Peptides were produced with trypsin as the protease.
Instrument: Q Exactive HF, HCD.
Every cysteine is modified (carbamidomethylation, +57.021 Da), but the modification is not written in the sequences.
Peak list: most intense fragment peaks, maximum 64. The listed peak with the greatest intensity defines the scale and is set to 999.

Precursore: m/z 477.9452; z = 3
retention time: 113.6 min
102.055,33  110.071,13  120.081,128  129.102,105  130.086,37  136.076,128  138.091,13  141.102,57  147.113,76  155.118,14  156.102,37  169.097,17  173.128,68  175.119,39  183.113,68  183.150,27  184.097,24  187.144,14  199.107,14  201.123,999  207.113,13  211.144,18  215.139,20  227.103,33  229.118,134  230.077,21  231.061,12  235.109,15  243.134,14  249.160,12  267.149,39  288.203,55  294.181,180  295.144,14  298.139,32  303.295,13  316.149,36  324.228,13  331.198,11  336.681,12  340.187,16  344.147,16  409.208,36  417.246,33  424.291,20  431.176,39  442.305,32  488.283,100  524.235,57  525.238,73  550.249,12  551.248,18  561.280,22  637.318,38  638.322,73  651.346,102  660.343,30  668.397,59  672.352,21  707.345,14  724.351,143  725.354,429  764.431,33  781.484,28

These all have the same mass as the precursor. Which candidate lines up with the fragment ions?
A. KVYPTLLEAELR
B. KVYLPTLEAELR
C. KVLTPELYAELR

The answer is C.

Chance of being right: 0.99
Marked peaks:
immonium Y	136.076
y5	651.346
y4	488.283
b6	668.397
y2	288.203
y1	175.119
y6	764.431
immonium E	102.055
y3	417.246
b4	442.305
b7	781.484
b4-18	424.291
b2-17	211.144
b3-17	324.228